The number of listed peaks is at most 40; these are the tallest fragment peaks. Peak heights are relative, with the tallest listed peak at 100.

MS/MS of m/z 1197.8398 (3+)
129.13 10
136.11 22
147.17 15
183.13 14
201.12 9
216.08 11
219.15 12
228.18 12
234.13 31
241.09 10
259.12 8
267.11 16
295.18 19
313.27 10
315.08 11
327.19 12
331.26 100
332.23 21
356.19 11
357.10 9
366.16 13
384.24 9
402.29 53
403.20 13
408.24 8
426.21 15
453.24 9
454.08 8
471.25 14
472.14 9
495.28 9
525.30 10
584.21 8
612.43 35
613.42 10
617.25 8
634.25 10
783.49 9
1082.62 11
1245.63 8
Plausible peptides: no peptide assigned

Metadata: Source organism: Mus musculus. For these measurements the instrument was Orbitrap Fusion Lumos. Expect fragment mass errors of up to 0.5 m/z.